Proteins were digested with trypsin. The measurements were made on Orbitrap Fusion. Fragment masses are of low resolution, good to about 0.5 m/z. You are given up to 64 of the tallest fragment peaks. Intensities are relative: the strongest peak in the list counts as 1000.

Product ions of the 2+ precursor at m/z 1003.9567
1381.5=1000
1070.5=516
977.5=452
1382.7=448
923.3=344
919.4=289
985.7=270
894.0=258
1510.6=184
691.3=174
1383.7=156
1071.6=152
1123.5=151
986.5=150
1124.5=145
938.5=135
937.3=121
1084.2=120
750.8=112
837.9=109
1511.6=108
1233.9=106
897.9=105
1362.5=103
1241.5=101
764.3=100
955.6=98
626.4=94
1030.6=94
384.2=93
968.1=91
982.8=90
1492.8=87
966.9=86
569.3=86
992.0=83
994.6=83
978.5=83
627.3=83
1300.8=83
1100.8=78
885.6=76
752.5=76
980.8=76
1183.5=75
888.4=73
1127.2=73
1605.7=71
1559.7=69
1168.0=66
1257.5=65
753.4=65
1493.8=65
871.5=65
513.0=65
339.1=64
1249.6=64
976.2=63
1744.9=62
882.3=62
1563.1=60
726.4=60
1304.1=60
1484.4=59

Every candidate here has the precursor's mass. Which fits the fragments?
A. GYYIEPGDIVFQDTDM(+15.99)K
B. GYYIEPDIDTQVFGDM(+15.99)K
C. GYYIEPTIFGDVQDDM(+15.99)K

Choice C, GYYIEPTIFGDVQDDM(+15.99)K.

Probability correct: 99%
Assigned peaks:
923.3 → y(8)
1070.5 → y(9) +F
1183.5 → y(10) +I
1381.5 → y(12) +PT
691.3 → y(12) 2+
1510.6 → y(13) +E
894.0 → y(15) 2+ +YI
384.2 → b(3) +GYY
626.4 → b(5) +IE
937.3 → b(8) +PTI
1084.2 → b(9) +F
1605.7 → y(14)-H2O
919.4 → b(8)-H2O
1123.5 → b(10)-H2O
994.6 → prec-H2O 2+
1071.6 → y(9) 13C
1382.7 → y(12) 13C
1511.6 → y(13) 13C